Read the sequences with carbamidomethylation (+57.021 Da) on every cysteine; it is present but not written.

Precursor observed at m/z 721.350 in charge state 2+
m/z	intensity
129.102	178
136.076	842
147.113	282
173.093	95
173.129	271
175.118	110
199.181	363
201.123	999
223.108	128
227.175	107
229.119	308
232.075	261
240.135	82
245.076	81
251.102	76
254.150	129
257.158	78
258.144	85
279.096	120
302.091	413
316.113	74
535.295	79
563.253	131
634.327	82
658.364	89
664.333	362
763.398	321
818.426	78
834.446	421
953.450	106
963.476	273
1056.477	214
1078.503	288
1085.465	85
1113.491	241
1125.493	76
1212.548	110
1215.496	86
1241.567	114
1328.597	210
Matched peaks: 201.12 = b2 | 136.08 = immonium Y | 834.45 = y7 | 664.33 = y5 | 763.40 = y6 | 229.12 = internal VE | 1078.50 = y9 | 147.11 = y1 | 963.48 = y8 | 173.13 = a2 | 1328.60 = y11 | 129.10 = y1-H2O | 223.11 = internal SY-CO | 279.10 = internal YD | 1241.57 = y10 | 258.14 = y2-NH3 | 245.08 = internal DE | 535.30 = y4 | 257.16 = y2-H2O | 251.10 = internal SY | 316.11 = internal DEA
Match: ISYDEAVEM[Oxidation]LQK 99%
Formula: C62H100N14O23S
Explained intensity: 66%
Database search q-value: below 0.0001
From protein: Asparagine--tRNA ligase (asnS, A0A3Q8CXE5)
Position in protein: 279-290
Precursor neutral mass: 1440.685 Da
Stretches of unproven order: M9-Q11

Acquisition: Recorded for this sample: organism: Liquorilactobacillus hordei; strain: TMW 1.1822; material: whole culture cells; treatment: none (single culture); time: 10 hour; medium: water kefir medium. Protein cleavage by trypsin. Data were collected with HCD fragmentation on Q Exactive HF.